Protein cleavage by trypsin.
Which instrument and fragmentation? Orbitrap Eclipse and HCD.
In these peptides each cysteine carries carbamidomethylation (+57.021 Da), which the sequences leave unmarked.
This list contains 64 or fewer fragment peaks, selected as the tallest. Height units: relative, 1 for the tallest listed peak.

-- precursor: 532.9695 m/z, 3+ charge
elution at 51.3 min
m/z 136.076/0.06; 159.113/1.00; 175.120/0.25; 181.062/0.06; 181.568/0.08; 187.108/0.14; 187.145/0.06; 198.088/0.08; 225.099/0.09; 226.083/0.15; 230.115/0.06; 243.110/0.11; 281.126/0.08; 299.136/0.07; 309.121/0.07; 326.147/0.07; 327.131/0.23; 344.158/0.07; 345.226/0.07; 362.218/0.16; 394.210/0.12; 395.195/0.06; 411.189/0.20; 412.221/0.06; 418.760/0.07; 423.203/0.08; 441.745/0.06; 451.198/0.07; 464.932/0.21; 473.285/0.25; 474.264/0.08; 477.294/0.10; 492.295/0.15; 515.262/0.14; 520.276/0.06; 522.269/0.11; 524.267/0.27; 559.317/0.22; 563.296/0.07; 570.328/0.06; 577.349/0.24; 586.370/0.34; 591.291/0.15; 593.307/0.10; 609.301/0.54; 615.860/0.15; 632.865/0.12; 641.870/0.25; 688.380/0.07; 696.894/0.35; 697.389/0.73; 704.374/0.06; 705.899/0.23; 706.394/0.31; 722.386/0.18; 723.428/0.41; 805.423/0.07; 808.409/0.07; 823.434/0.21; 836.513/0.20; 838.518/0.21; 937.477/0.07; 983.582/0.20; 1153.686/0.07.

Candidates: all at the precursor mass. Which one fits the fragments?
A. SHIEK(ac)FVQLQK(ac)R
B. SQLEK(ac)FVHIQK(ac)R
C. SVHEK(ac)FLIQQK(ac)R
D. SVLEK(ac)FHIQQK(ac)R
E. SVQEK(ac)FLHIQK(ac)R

Answer: E

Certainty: 0.90
Fragment matches:
* 159.113 = a2
* 175.120 = y1
* 187.108 = b2
* 345.226 = y2
* 362.218 = y5(2+)
* 418.760 = y6(2+)
* 473.285 = y3
* 492.295 = y7(2+)
* 577.349 = y8(2+)
* 586.370 = y4
* 632.865 = y9-H2O(2+)
* 641.870 = y9(2+)
* 696.894 = y10-H2O(2+)
* 697.389 = y10-NH3(2+)
* 705.899 = y10(2+)
* 723.428 = y5
* 836.513 = y6
* 983.582 = y7
* 1153.686 = y8